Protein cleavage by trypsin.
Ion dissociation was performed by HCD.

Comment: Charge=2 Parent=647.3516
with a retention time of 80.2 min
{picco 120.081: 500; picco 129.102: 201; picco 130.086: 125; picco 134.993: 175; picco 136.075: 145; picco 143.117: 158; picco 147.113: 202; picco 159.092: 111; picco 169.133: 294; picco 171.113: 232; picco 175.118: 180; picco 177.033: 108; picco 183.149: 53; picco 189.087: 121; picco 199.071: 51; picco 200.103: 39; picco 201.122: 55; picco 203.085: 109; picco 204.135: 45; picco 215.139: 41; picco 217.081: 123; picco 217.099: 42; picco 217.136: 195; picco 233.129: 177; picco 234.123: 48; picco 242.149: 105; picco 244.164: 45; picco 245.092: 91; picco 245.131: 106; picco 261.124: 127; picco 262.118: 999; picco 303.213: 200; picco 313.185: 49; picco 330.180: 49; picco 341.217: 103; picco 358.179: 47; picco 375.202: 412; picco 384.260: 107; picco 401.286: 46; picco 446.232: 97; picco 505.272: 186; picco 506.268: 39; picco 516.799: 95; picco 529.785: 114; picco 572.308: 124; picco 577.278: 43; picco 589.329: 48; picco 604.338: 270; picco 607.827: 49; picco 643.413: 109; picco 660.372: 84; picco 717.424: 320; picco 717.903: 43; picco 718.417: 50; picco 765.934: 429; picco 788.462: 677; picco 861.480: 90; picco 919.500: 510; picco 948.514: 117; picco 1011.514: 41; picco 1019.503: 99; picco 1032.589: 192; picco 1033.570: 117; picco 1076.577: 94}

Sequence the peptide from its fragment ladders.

The neutral mass of the precursor (m/z 647.3516, 2+) is 1292.689 Da.

For the y series, read from the C-terminus and start from water plus a proton (19.018):
y1 147.113: +128.095 = K
y2 303.213: +156.100 = R
y4 505.272: +202.059 = a mass that would fit A + M, or D + S
y5 604.338: +99.066 = V
y6 717.424: +113.086 = L/I
y7 788.462: +71.038 = A
y8 919.500: +131.038 = M
y9 1032.589: +113.089 = L/I
Subtracting the last y ion from MH+: 261.11 = a mass that would fit F + N

For the b series, read from the N-terminus and start from a proton (1.007):
b2 262.118: +261.111 = a mass that would fit F + N
b3 375.202: +113.084 = L/I
b5 577.278: +202.076 = a mass that would fit A + M, or D + S, or T + T

These singly charged ions give only part of the sequence: [261.111 Da]LMALV[202.059 Da]RK. L is written for L/I.

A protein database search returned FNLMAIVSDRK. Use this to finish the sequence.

261.111 Da is FN, whose residues add up to 261.111.
202.059 Da is SD, whose residues add up to 202.059.
The whole peptide comes to 1292.691 Da, against 1292.689 measured.

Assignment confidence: 0.99
Explained peaks: 262.118 (b2+) | 788.462 (y7+) | 919.500 (y8+) | 120.081 (immonium F) | 375.202 (b3+) | 717.424 (y6+) | 604.338 (y5+) | 147.113 (y1+) | 129.102 (y1-H2O+) | 303.213 (y2+) | 217.136 (internal LM-CO) | 1032.589 (y9+) | 505.272 (y4+) | 130.086 (y1-NH3+) | 203.085 (internal MA) | 245.131 (internal LM) | 516.799 (y9++) | 245.092 (b2-NH3+) | 234.123 (a2+) | 358.179 (b3-NH3+) | 577.278 (b5+)